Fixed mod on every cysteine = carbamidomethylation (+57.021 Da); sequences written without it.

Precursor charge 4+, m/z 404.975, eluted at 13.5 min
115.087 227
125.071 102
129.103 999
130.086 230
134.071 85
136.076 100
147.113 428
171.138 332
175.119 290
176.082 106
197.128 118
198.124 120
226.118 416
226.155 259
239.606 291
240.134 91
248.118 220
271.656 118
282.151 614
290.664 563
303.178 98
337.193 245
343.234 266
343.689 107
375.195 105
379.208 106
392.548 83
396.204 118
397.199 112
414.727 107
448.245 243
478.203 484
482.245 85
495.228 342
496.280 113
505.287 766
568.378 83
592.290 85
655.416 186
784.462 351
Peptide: KDHNIPQESPKPVK (confidence 0.99)
Theoretical neutral mass: 1615.8682 Da; Matched intensity: 62%; Bond coverage: 7 of 13; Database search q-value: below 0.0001; Neutral mass: 1615.871 Da
Identified fragments:
ion	m/z
y1-H2O	129.103
y9²⁺	505.287
b4-NH3	478.203
y1	147.113
b2-H2O	226.118
y7	784.462
b4	495.228
b4-NH3²⁺	239.606
y3	343.234
int PK	226.155
y9³⁺	337.193
y8-NH3²⁺	448.245
y1-NH3	130.086
b4²⁺	248.118
y6	655.416
int PV	197.128
y9-H2O²⁺	496.280
y5	568.378

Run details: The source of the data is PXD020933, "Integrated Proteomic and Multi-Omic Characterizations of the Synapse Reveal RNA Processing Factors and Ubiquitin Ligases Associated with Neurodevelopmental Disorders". The study covers Homo sapiens and Mus musculus. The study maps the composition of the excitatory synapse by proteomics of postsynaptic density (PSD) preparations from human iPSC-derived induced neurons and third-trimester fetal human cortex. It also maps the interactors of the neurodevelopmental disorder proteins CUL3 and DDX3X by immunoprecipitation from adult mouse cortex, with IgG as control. The protease here was trypsin. Instrument and fragmentation method: Q Exactive, HCD.